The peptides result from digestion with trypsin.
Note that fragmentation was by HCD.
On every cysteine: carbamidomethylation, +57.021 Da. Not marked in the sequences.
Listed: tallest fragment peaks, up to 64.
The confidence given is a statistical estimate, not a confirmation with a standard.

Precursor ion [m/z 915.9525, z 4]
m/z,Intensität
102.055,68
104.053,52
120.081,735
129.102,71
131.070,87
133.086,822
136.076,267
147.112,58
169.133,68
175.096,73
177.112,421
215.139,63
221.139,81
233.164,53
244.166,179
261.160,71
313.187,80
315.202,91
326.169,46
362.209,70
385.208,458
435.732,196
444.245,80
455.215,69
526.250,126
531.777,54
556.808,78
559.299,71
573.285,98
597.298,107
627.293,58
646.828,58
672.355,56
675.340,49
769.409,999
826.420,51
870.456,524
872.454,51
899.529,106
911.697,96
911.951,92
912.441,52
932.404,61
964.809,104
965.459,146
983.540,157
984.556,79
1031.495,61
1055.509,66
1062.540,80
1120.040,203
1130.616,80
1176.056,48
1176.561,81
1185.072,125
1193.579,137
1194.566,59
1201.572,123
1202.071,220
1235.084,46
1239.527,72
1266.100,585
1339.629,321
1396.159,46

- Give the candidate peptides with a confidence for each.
  [+42.0106]-GVKIDKTDYMVGSYGPRAEEYEFLTPVEEAPK
Confidence: confident

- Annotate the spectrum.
  147.11 y1 +K
244.17 y2 +P
315.20 y3 +A
444.25 y4 +E
573.29 y5 +E
672.36 y6 +V
769.41 y7 +P
385.21 y7++
870.46 y8 +T
435.73 y8++
983.54 y9 +L
1130.62 y10 +F
1031.50 y18++
1185.07 y21++ +GSY
1062.54 b9
531.78 b9++
1193.58 b10 +M
597.30 b10++
646.83 b11++ +V
675.34 b12++ +G
1055.51 b19++
1120.04 b20++ +E
1201.57 b21++ +Y
1266.10 b22++ +E
1339.63 b23++ +F
1396.16 b24++ +L
964.81 b25+++ +T
129.10 y1-H2O
556.81 y10-H2O++
1176.06 y21-H2O++
1176.56 b10-NH3
911.70 prec-NH3++++
215.14 int. LT
233.16 int. FL-CO
261.16 int. FL
326.17 int. PVE
362.21 int. FLT
455.22 int. PVEE
526.25 int. PVEEA
102.06 imm(E)
104.05 imm(M)
120.08 imm(F)
136.08 imm(Y)
911.95 prec-NH3++++ M+1
1202.07 b21++ M+1